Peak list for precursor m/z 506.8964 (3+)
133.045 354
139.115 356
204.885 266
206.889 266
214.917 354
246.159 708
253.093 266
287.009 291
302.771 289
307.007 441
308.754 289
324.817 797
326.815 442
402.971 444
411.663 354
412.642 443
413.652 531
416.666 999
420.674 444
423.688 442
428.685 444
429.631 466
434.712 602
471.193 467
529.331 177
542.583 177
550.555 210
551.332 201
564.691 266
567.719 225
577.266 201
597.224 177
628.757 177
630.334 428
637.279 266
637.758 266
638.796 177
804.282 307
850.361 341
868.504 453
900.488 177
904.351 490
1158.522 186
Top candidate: DHLLAEGDGVLDAR + a calcium ion in place of two protons (+37.947 Da) (site open)
Conf.: 0.30
Not ruled out: anything else (0.70)
Measured neutral mass: 1517.667 Da
Fragment ions: {"246.16": "y2", "253.09": "b2", "637.28": "b12++", "577.27": "y11++", "1158.52": "b11"}

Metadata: The study's record names Pan troglodytes and Pongo pygmaeus. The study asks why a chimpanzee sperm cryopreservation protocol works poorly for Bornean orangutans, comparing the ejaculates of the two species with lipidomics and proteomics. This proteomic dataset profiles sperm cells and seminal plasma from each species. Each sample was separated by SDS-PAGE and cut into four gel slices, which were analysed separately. Conditions of this sample: material: sperm cells. Cleaved with trypsin. Mass spectrometer used: Orbitrap Fusion.